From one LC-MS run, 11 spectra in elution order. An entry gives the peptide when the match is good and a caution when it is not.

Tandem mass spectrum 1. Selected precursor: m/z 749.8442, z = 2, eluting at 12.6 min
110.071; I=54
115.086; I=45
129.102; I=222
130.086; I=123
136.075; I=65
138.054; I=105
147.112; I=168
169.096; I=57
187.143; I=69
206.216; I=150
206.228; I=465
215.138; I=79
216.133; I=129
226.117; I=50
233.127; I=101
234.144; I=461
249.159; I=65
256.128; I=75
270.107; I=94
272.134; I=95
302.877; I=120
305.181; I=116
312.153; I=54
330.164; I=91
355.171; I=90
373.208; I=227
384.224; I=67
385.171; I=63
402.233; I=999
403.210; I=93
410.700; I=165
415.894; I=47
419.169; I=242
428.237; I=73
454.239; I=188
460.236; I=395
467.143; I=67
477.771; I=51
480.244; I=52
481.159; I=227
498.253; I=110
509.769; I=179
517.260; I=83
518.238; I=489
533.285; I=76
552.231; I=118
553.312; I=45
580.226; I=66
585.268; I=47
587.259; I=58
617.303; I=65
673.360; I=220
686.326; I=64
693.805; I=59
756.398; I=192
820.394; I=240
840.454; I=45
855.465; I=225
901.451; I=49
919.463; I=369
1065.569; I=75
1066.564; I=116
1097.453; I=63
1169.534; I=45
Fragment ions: 147.112 [y1+ +K], 234.144 [y2+ +S], 305.181 [y3+ +A], 402.233 [y4+ +P], 517.260 [y5+ +D], 673.360 [y6+ +R], 820.394 [y7+ +M[Oxidation]], 410.700 [y7++], 919.463 [y8+ +V], 460.236 [y8++], 509.769 [y9++ +V], 1169.534 [y10+ +C[Trioxidation]], 585.268 [y10++], 215.138 [b2+ +LT], 330.164 [b3+ +D], 481.159 [b4+ +C[Trioxidation]], 580.226 [b5+ +V], 1097.453 [b9+], 129.102 [y1-H2O+], 130.086 [y1-NH3+], 216.133 [y2-H2O+], 384.224 [y4-H2O+], 756.398 [y7-CH4SO+], 855.465 [y8-CH4SO+], 901.451 [y8-H2O+], 428.237 [y8-CH4SO++], 477.771 [y9-CH4SO++], 312.153 [b3-H2O+], 187.143 [a2+], 552.231 [a5+], 169.096 [int PA], 256.128 [int PAS], 272.134 [int RD], 403.210 [int VM[Oxidation]R], 419.169 [int M[Oxidation]RD], 467.143 [int TDC[Trioxidation]V], 518.238 [int VM[Oxidation]RD]
Possible identities:
  LTDC[Trioxidation]VVM[Oxidation]RDPASK 90%
Backbone bonds with an ion: 11 of 12
From protein: Heterogeneous nuclear ribonucleoproteins A2/B1 (Hnrnpa2b1, O88569)
Neutral mass: 1497.674 Da

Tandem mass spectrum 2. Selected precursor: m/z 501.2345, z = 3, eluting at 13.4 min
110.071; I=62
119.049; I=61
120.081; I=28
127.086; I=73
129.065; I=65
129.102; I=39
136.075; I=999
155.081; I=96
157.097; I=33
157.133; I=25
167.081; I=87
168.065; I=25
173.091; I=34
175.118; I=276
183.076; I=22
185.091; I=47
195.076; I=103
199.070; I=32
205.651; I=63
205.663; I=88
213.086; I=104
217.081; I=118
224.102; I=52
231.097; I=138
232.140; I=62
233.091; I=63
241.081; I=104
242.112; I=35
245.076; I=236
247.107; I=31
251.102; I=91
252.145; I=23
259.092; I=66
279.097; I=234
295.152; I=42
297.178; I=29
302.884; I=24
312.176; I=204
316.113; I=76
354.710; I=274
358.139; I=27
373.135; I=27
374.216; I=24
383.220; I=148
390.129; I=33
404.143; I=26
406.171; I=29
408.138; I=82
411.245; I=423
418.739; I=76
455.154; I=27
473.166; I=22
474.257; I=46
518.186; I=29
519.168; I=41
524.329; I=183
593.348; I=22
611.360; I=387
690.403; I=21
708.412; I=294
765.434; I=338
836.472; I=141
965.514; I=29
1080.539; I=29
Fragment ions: 175.118 [y1+ +R], 312.176 [y2+ +H], 411.245 [y3+ +V], 524.329 [y4+ +I], 611.360 [y5+ +S], 708.412 [y6+ +P], 354.710 [y6++], 765.434 [y7+ +G], 383.220 [y7++], 836.472 [y8+ +A], 418.739 [y8++], 965.514 [y9+ +E], 1080.539 [y10+ +D], 259.092 [b2+ +Q[Deamidated]E], 295.152 [y2-NH3+], 593.348 [y5-H2O+], 297.178 [y5-H2O++], 690.403 [y6-H2O+], 374.216 [y7-H2O++], 474.257 [y9-H2O++], 241.081 [b2-H2O+], 404.143 [b3-H2O+], 519.168 [b4-H2O+], 231.097 [a2+], 127.086 [int GP-CO], 129.065 [int AG], 155.081 [int GP], 157.097 [int PS-CO], 167.081 [int PS-H2O], 185.091 [int PS], 217.081 [int DE-CO], 224.102 [int GPS-H2O], 242.112 [int GPS], 245.076 [int DE], 251.102 [int YD-CO], 279.097 [int YD], 316.113 [int DEA], 373.135 [int DEAG], 390.129 [int EYD-H2O], 408.138 [int EYD], 110.071 [imm. H], 136.075 [imm. Y]
Possible identities:
  Q[Deamidated]EYDEAGPSIVHR 95%
Backbone bonds with an ion: 11 of 12
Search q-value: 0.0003
Neutral mass: 1500.682 Da

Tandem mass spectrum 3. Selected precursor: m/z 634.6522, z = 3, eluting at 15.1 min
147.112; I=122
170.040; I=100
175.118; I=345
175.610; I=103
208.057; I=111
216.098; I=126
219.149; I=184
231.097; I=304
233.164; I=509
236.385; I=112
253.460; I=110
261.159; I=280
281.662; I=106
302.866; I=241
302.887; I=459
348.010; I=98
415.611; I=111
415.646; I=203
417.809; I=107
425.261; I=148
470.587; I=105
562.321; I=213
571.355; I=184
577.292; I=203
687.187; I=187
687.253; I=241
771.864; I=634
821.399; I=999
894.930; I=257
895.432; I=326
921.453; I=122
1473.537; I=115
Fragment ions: 175.118 [y1+ +R], 425.261 [y3+ +HL], 562.321 [y4+ +H], 281.662 [y4++], 921.453 [y7+ +TEE], 771.864 [y13++], 821.399 [y14++ +V], 894.930 [y15++ +F], 261.159 [b2+ +IF], 233.164 [a2+], 231.097 [int TE], 895.432 [y15++ 13C]
Possible identities:
  IFVGGIKEDTEEHHLR + a sodium ion in place of a proton (+21.982 Da) (site open) 20%
  LFVGGIKEDTEEHHLR with a sodium ion in place of a proton (+21.982 Da) (unlocalised) 20%
I/L variants: identical fragment masses.
Neutral mass: 1900.935 Da

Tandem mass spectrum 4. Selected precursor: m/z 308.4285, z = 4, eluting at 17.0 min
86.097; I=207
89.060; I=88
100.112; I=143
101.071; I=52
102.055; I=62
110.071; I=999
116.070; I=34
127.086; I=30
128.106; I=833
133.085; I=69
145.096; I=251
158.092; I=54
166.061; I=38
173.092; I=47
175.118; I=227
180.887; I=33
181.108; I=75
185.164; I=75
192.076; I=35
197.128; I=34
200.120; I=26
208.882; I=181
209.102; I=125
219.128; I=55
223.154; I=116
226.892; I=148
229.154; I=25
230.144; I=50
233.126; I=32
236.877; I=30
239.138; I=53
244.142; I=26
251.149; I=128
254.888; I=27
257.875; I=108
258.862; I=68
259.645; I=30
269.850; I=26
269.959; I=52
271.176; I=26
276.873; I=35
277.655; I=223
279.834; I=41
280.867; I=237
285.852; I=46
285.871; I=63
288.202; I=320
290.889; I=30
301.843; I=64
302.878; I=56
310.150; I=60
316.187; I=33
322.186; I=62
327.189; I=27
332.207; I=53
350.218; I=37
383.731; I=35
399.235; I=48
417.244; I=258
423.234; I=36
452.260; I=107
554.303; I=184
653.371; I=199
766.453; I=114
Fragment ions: 175.118 [y1+ +R], 288.202 [y2+ +L], 417.244 [y3+ +E], 554.303 [y4+ +H], 277.655 [y4++], 653.371 [y5+ +V], 327.189 [y5++], 766.453 [y6+ +L], 383.731 [y6++], 452.260 [y7++ +H], 301.843 [y7+++], 233.126 [b4++], 158.092 [y1-NH3+], 271.176 [y2-NH3+], 399.235 [y3-H2O+], 200.120 [y3-H2O++], 239.138 [b2-H2O+], 128.106 [a1+], 229.154 [a2+], 145.096 [int TA-CO], 173.092 [int TA], 181.108 [int AH-CO], 209.102 [int AH], 223.154 [int HL-CO], 251.149 [int HL], 310.150 [int TAH], 322.186 [int AHL], 350.218 [int HLV], 423.234 [int TAHL], 86.097 [imm. L/I], 102.055 [imm. E], 110.071 [imm. H]
Possible identities:
  [Acetyl]-ITAHLVHELR 85%
Backbone bonds with an ion: 7 of 9
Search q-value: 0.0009
From protein: 3-ketoacyl-CoA thiolase, mitochondrial (Acaa2, Q8BWT1)
Neutral mass: 1229.685 Da

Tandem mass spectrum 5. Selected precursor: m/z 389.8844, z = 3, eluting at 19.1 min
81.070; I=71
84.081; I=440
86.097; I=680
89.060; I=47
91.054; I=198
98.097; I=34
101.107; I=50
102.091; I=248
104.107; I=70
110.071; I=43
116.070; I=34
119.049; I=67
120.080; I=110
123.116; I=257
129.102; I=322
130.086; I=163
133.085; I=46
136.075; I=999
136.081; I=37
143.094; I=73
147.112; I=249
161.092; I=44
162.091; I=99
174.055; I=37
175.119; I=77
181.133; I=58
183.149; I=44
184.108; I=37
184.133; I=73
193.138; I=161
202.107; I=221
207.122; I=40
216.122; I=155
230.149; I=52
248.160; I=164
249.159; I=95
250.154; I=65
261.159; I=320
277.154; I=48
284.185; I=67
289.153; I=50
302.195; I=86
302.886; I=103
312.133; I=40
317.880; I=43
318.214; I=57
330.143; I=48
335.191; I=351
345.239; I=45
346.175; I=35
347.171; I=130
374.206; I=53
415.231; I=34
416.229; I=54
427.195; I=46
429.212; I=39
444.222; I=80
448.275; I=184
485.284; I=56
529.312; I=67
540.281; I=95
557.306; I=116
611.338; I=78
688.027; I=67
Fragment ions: 147.112 [y1+ +K], 248.160 [y2+ +T], 335.191 [y3+ +S], 448.275 [y4+ +L], 611.338 [y5+ +Y], 347.171 [b2+ +KW[Dioxidation]], 444.222 [b3+ +P], 557.306 [b4+ +L], 129.102 [y1-H2O+], 130.086 [y1-NH3+], 230.149 [y2-H2O+], 116.070 [y2-NH3++], 330.143 [b2-NH3+], 427.195 [b3-NH3+], 540.281 [b4-NH3+], 101.107 [a1+], 416.229 [a3+], 529.312 [a4+], 249.159 [int LY-CO], 277.154 [int LY], 374.206 [int PLY], 429.212 [int W[Dioxidation]PL], 84.081 [imm. K-NH3], 86.097 [imm. L/I], 136.075 [imm. Y]
Possible identities:
  KW[Dioxidation]PLYLSTK 85%
Backbone bonds with an ion: 7 of 8
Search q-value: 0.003
From protein: Isocitrate dehydrogenase [NADP], mitochondrial (Idh2, P54071)
Neutral mass: 1166.631 Da

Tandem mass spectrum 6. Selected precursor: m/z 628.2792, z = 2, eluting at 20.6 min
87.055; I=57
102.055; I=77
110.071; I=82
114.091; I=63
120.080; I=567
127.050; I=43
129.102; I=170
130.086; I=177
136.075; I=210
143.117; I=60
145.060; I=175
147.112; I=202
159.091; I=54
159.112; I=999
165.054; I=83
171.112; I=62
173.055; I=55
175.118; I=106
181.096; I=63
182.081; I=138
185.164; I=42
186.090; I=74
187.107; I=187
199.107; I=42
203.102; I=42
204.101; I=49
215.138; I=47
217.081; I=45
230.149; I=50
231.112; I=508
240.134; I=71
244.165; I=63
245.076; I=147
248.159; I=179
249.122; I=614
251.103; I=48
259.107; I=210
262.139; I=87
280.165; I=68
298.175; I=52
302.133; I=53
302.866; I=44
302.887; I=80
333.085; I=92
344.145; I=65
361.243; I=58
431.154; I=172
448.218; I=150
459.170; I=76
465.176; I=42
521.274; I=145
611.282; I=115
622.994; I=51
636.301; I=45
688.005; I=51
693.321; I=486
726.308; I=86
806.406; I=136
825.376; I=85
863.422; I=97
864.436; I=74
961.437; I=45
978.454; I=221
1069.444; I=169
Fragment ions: 147.112 [y1+ +K], 262.139 [y2+ +D], 448.218 [y3+ +W], 611.282 [y4+ +Y], 726.308 [y5+ +N[Deamidated]], 825.376 [y6+ +V], 1069.444 [y8+ +DE], 187.107 [b2+ +SV], 302.133 [b3+ +D], 129.102 [y1-H2O+], 130.086 [y1-NH3+], 159.112 [a2+], 344.145 [int VDE], 459.170 [int DEVN[Deamidated]], 465.176 [int N[Deamidated]YW], 102.055 [imm. E], 136.075 [imm. Y], 159.091 [imm. W]
Possible identities:
  SVDEVN[Deamidated]YWDK 99%
Backbone bonds with an ion: 8 of 9
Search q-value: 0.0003
From protein: 2-oxoisovalerate dehydrogenase subunit alpha, mitochondrial (Bckdha, P50136)
Neutral mass: 1254.544 Da

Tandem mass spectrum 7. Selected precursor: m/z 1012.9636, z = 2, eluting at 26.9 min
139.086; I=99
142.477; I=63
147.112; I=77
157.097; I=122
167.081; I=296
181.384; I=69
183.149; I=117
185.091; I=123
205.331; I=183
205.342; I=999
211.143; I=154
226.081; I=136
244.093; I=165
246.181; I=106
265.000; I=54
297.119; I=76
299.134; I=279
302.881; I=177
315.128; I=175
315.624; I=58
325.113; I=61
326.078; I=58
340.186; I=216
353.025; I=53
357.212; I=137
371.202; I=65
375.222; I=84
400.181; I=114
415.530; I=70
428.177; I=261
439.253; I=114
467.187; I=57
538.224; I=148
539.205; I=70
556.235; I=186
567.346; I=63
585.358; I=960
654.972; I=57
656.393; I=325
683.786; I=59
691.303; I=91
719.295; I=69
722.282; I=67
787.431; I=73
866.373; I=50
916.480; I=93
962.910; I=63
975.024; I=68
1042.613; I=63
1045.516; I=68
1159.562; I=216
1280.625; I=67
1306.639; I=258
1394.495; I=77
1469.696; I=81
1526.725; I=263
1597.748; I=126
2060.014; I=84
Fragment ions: 147.112 [y1+ +K], 246.181 [y2+ +V], 375.222 [y3+ +E], 585.358 [y5+ +PI], 656.393 [y6+ +A], 787.431 [y7+ +M], 916.480 [y8+ +E], 1045.516 [y9+ +E], 1159.562 [y10+ +N], 1306.639 [y11+ +F], 1469.696 [y12+ +Y], 1526.725 [y13+ +G], 1597.748 [y14+ +A], 185.091 [b2+ +[Acetyl]-AA], 299.134 [b3+ +N], 428.177 [b4+ +E], 556.235 [b6+ +AG], 719.295 [b7+ +Y], 866.373 [b8+ +F], 357.212 [y3-H2O+], 567.346 [y5-H2O+], 167.081 [b2-H2O+], 538.224 [b6-H2O+], 539.205 [b6-NH3+], 157.097 [a2+], 400.181 [a4+], 691.303 [a7+], 183.149 [int PI-CO], 211.143 [int PI], 226.081 [int NE-H2O], 244.093 [int NE], 297.119 [int ANE-H2O], 315.128 [int ANE], 340.186 [int PIE], 439.253 [int PIEV]
Possible identities:
  [Acetyl]-AANEAGYFNEEMAPIEVK 80%
Neutral mass: 2023.913 Da

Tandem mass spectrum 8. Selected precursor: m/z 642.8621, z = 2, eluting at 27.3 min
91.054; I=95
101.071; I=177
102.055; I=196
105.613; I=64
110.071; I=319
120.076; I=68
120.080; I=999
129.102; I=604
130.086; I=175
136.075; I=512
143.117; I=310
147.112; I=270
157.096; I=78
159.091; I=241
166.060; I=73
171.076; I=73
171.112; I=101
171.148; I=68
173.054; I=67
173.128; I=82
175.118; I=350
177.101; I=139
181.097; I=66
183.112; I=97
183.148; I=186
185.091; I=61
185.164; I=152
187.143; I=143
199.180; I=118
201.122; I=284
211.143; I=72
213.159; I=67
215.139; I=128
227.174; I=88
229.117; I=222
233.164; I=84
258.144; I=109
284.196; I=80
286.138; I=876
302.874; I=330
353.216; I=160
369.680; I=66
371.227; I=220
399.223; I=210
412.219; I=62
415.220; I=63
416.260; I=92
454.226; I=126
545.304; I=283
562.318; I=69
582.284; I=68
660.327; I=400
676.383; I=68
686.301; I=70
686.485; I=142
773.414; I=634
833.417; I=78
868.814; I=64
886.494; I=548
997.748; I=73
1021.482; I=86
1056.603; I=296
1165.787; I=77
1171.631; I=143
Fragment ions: 175.118 [y1+ +R], 416.260 [y3+ +IQ], 545.304 [y4+ +Q[Deamidated]], 660.327 [y5+ +D], 773.414 [y6+ +I], 886.494 [y7+ +L], 1056.603 [y9+ +GL], 1171.631 [y10+ +D], 229.117 [b2+ +ID], 286.138 [b3+ +G], 399.223 [b4+ +L], 201.122 [a2+], 258.144 [a3+], 371.227 [a4+], 284.196 [int GLL], 101.071 [imm. Q]
Possible identities:
  IDGLLIDQ[Deamidated]IQR 90%
  IDGLLIDQIQ[Deamidated]R 5%
The peaks do not settle the modification site.
Backbone bonds with an ion: 9 of 10
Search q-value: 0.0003
From protein: Small ribosomal subunit protein mS22 (Mrps22, Q9CXW2)
Neutral mass: 1283.710 Da

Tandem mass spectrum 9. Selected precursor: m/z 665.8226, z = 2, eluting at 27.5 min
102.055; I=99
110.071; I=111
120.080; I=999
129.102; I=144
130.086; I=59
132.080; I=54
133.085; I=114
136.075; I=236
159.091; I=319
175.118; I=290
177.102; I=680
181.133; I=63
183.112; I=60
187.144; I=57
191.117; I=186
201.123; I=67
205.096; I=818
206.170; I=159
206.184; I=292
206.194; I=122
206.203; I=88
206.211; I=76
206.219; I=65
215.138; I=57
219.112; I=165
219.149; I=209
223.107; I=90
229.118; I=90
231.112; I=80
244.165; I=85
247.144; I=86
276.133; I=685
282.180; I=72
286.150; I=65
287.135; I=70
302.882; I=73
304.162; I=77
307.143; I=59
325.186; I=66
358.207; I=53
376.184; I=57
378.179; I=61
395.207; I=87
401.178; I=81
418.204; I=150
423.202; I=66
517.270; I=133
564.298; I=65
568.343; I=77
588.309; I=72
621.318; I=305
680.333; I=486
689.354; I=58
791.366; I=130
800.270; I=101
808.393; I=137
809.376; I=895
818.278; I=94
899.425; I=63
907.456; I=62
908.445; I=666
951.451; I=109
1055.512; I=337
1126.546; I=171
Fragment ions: 175.118 [y1+ +R], 304.162 [y2+ +E], 418.204 [y3+ +N], 517.270 [y4+ +V], 680.333 [y5+ +Y], 809.376 [y6+ +Q[Deamidated]], 908.445 [y7+ +V], 1055.512 [y8+ +F], 1126.546 [y9+ +A], 205.096 [b2+ +GF], 276.133 [b3+ +A], 423.202 [b4+ +F], 286.150 [y2-H2O+], 287.135 [y2-NH3+], 401.178 [y3-NH3+], 791.366 [y6-H2O+], 177.102 [a2+], 395.207 [a4+], 191.117 [int FA-CO], 201.123 [int VQ[Deamidated]-CO], 219.112 [int FA], 219.149 [int FV-CO], 229.118 [int VQ[Deamidated]], 247.144 [int FV], 376.184 [int FVQ[Deamidated]], 102.055 [imm. E], 120.080 [imm. F], 136.075 [imm. Y]
Possible identities:
  GFAFVQ[Deamidated]YVNER 98%
Backbone bonds with an ion: 9 of 10
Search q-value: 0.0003
From protein: Heterogeneous nuclear ribonucleoproteins C1/C2 (Hnrnpc, Q9Z204)
Neutral mass: 1329.631 Da

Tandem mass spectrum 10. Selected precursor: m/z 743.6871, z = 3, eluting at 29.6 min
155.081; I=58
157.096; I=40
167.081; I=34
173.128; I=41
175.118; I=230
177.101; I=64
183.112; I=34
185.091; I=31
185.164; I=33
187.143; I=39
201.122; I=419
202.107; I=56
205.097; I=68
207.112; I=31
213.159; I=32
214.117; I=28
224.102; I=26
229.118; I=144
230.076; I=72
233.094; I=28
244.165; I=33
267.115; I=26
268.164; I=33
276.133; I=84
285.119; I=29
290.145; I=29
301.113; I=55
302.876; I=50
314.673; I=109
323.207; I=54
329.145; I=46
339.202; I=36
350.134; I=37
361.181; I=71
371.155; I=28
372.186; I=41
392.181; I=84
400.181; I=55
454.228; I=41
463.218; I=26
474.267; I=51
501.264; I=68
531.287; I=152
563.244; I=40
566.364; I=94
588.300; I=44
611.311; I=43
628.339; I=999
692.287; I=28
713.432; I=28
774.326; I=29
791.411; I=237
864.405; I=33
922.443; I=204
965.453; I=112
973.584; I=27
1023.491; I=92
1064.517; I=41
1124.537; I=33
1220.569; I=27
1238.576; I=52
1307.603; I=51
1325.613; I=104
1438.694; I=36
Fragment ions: 175.118 [y1+ +R], 290.145 [y2+ +D], 361.181 [y3+ +A], 474.267 [y4+ +I], 531.287 [y5+ +G], 628.339 [y6+ +P], 314.673 [y6++], 922.443 [y8+ +MY], 1023.491 [y9+ +T], 1124.537 [y10+ +T], 1238.576 [y12+ +GG], 1325.613 [y13+ +S], 1438.694 [y14+ +L], 229.118 [b2+ +DL], 392.181 [b3+ +Y], 463.218 [b4+ +A], 692.287 [b6+ +N[Deamidated]N], 1307.603 [b13+], 611.311 [y6-NH3+], 1220.569 [y12-H2O+], 774.326 [b7-NH3+], 201.122 [a2+], 155.081 [int PG], 185.164 [int VL-CO], 213.159 [int VL], 214.117 [int NV], 230.076 [int N[Deamidated]N], 233.094 [int TM], 268.164 [int PGI], 301.113 [int AN[Deamidated]N], 329.145 [int N[Deamidated]NV], 339.202 [int PGIA], 350.134 [int YAN[Deamidated]], 400.181 [int AN[Deamidated]NV], 454.228 [int PGIAD]
Possible identities:
  DLYAN[Deamidated]NVLSGGTTMYPGIADR 60%
  DLYANN[Deamidated]VLSGGTTMYPGIADR 40%
The peaks do not settle the modification site.
Neutral mass: 2228.039 Da

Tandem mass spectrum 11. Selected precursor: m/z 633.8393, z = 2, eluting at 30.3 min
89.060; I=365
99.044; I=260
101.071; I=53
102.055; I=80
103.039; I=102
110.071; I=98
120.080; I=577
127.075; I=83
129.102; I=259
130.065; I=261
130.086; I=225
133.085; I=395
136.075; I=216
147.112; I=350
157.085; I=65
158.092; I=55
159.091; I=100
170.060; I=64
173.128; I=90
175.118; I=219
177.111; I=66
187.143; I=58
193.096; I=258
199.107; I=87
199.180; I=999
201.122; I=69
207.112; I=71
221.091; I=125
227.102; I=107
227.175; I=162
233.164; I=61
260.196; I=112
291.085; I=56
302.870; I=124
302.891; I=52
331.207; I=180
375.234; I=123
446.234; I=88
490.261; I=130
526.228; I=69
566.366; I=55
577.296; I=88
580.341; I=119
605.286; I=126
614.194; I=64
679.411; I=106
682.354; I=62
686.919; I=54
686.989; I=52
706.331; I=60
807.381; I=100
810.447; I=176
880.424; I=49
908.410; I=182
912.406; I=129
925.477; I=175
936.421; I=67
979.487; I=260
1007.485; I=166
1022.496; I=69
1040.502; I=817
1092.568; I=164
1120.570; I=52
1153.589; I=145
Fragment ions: none
Possible identities: unknown
Neutral mass: 1265.664 Da

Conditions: Sample source (organism): Mus musculus. Recorded for this sample: treatment: anti-DBT antibody pull-down. Enzymatic digestion was performed using trypsin. Instrument: Q Exactive (fragmentation by HCD).